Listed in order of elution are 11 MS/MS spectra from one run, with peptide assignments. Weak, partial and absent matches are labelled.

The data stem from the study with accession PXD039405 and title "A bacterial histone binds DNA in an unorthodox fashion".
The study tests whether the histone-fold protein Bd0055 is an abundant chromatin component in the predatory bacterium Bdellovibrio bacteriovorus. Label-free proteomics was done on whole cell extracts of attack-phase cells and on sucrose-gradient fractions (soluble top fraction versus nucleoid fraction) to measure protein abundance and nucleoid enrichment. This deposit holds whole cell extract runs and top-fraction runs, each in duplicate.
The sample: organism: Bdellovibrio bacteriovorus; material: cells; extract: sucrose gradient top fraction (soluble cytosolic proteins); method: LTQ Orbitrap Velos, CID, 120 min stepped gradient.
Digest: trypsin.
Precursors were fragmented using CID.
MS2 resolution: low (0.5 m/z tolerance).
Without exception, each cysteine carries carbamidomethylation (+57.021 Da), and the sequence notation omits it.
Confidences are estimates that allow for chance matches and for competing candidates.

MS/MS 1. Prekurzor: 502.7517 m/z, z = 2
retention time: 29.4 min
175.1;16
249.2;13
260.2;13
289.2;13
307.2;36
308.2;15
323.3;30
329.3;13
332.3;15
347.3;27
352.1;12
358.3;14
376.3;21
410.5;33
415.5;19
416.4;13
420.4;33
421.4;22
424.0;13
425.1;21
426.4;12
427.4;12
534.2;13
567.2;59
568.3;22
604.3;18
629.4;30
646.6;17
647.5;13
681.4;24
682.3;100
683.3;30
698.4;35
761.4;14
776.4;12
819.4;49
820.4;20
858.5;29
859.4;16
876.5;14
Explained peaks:
y2	307.2
y3	420.4
y4	567.2
y6	761.4
y7	876.5
b6	698.4
b7	858.5
y2-18	289.2
b6-17	681.4
b7 13C	859.4
Top candidate: KDGHFICK
How sure: 95%
PTMs: only the fixed ones | Mass error: -2.1 ppm | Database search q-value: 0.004 | Protein match: Ribosomal RNA large subunit methyltransferase E (rlmE, A0A150WU98)

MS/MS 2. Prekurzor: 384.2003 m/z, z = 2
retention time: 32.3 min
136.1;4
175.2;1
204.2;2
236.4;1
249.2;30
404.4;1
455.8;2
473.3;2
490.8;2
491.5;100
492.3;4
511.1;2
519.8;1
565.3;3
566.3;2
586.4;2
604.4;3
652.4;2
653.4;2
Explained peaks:
y2	204.2
y5	491.5
y6	604.4
y5-18	473.3
a2	249.2
y5 13C	492.3
Top candidate: YLSAEGK
How sure: 80%

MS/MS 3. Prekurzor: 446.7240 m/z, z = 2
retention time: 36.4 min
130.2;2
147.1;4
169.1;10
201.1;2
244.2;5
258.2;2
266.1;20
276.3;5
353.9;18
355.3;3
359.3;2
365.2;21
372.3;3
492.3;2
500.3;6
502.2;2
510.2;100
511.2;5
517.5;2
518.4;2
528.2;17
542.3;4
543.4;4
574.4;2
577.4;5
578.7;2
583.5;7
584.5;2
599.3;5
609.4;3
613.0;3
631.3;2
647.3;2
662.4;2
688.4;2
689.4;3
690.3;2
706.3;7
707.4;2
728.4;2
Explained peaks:
y1	147.1
y2	276.3
y4	510.2
y5	609.4
y6	706.3
y6^2+	353.9
y2-18	258.2
y4-18	492.3
y6-17	689.4
b2-18	169.1
b3-18	266.1
b4-18	365.2
b5-18	528.2
b6-18	599.3
b7-18	728.4
y4 13C	511.2
y6 13C	707.4
Top candidate: EGPVYAEK
How sure: 90%
PTMs: none | Mass error: -0.4 ppm | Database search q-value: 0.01 | Protein match: Phytoene dehydrogenase (B9G79_10360, A0A1Z3N937)

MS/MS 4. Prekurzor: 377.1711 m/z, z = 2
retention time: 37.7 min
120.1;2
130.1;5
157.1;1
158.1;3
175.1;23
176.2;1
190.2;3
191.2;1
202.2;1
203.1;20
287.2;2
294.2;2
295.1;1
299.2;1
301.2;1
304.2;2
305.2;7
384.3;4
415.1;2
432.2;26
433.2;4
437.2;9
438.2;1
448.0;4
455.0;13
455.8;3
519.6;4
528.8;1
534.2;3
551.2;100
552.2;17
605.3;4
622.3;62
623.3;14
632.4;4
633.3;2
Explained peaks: no assignments
Top candidate: no confident match

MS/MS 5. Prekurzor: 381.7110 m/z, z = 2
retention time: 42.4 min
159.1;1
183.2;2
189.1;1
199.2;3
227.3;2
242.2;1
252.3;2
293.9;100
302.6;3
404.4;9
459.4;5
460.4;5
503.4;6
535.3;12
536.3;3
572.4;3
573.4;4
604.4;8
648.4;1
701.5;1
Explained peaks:
y3	404.4
y4	503.4
y5	604.4
y5^2+	302.6
y5-18^2+	293.9
b3-18	242.2
Top candidate: ASTVAWK
How sure: 60%

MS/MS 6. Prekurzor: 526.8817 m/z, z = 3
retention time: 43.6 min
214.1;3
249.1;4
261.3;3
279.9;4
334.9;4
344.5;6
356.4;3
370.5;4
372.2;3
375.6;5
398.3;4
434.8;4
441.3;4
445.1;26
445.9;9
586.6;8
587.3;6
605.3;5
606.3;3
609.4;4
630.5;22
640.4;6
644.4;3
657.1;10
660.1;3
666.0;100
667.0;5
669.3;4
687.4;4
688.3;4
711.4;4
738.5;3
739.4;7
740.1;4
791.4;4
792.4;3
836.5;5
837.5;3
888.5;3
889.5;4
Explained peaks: no assignments
Top candidate: unknown

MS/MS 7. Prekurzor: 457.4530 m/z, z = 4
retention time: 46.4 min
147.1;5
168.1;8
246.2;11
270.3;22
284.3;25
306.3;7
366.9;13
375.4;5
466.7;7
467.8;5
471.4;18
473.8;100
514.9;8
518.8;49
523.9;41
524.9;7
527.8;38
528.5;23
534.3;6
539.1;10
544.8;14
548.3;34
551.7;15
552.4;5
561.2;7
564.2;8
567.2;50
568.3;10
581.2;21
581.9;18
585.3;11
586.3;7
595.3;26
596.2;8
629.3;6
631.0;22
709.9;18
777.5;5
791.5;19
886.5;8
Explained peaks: no assignments
Top candidate: unassigned

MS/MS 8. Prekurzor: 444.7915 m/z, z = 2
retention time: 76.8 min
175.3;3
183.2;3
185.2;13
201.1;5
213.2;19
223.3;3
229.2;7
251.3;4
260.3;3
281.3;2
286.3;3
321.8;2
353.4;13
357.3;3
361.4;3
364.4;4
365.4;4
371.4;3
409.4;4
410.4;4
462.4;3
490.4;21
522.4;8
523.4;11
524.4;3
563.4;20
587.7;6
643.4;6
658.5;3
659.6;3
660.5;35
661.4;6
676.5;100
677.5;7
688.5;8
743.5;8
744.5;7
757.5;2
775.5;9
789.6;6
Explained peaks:
y3	361.4
y4	462.4
y5	563.4
y6	676.5
y7	789.6
b2	213.2
y6-18	658.5
b4-18	409.4
a2	185.2
y6 13C	677.5
Top candidate: VLITTLTK
How sure: 90%
PTMs: none | Mass error: -0.8 ppm | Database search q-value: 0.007 | Protein match: UvrABC system protein B (uvrB, A0A150WD95)

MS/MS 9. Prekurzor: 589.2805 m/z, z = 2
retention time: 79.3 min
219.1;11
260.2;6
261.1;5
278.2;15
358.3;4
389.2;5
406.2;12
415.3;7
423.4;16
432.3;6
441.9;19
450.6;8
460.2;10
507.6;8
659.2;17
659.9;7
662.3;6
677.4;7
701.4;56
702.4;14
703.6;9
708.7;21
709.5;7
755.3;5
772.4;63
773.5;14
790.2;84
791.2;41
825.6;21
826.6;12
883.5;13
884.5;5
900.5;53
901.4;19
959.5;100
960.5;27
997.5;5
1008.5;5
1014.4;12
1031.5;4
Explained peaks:
y3	423.4
y5	701.4
y6	772.4
y7	900.5
b2	278.2
b3	406.2
b6	755.3
b8	1031.5
y7-17	883.5
y7-18^2+	441.9
y8-17	997.5
b3-17	389.2
b4-17	460.2
b8-17 or y8	1014.4
y5 13C	702.4
y6 13C	773.5
y7-17 13C	884.5
y7 13C	901.4
Top candidate: YNQAYDYLK
How sure: 98%
PTMs: none | Mass error: +1.1 ppm | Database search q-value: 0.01 | Protein match: Tetratricopeptide repeat protein (B9G79_02425, A0A1Z3N516)

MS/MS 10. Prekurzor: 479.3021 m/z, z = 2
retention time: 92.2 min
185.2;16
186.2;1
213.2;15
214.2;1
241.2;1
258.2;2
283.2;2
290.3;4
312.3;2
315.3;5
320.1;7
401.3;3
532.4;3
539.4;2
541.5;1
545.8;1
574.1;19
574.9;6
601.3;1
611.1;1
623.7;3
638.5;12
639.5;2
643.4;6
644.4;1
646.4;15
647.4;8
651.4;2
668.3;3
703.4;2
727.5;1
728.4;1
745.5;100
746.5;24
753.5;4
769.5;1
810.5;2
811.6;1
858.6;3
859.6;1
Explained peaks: no assignments
Top candidate: none found

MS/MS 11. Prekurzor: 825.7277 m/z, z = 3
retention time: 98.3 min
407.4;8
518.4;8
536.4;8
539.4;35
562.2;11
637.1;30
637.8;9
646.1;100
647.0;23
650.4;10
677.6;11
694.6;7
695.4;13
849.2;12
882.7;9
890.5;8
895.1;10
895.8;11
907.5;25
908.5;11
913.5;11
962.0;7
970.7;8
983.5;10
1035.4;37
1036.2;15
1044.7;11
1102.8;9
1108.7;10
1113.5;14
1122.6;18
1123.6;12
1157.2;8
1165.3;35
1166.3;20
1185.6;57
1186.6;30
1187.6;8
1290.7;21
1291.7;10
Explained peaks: no assignments
Top candidate: no confident match